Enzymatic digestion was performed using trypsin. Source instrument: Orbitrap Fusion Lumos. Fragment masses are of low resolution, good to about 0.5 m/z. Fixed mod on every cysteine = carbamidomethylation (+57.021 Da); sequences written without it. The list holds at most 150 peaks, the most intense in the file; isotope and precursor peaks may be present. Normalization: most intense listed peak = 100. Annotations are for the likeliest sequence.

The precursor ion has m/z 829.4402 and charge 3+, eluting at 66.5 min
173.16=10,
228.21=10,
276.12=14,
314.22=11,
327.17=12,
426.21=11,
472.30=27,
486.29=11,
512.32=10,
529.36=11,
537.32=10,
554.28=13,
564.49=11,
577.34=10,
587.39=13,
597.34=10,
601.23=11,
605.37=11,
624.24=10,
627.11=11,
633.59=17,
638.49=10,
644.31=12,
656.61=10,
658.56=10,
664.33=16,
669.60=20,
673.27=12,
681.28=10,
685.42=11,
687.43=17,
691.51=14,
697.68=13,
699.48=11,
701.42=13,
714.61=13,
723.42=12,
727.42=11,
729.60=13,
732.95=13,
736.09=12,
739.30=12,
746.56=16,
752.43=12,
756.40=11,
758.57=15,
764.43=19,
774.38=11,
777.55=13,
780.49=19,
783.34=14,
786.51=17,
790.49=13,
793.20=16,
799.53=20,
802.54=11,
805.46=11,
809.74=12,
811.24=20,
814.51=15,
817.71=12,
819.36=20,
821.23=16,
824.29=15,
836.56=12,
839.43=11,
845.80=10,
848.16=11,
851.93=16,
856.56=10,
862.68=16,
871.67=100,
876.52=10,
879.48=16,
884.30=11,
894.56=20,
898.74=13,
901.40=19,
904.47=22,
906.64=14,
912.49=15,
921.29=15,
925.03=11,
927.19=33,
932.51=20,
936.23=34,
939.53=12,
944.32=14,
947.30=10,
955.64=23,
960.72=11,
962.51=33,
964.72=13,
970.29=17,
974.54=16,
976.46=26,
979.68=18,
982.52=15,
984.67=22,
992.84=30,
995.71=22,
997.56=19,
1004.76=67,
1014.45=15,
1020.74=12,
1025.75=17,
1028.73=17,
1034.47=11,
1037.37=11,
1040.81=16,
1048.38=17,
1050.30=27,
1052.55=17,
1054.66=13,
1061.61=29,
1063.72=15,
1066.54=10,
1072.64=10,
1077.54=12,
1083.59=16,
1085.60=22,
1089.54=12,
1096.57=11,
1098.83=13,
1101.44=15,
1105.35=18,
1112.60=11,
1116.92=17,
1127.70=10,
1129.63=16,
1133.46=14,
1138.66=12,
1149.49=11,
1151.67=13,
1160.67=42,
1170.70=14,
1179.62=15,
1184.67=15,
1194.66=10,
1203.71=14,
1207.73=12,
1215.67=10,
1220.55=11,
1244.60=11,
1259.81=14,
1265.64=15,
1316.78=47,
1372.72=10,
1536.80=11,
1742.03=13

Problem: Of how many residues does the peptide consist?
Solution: Length: 23 residues.

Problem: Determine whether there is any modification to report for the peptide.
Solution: Nope.

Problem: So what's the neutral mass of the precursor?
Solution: The neutral mass is 2485.299 Da, from (m/z − 1.00728) × 3.

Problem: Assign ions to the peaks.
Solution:
ion	m/z
y4	529.36
y5	644.31
y6	758.57
y8	962.51
y9	1061.61
y10	1160.67
y11	1259.81
y12	1316.78
y16	1742.03
y16^2	871.67
y17^2	936.23
y18^2	992.84
b3	276.12
b16^2	836.56
b19^2	979.68
y17-H2O^2	927.19
b22^2 or b11	1170.70

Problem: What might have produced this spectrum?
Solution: GMSLNLEPDNVGVVVFGNDRLIK 0.99

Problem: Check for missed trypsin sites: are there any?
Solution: Missed sites: 1, after R20.

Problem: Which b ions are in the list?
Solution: b3, b16 and b19.

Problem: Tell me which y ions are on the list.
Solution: y4, y5, y6, y8, y9, y10, y11, y12, y16, y17 and y18.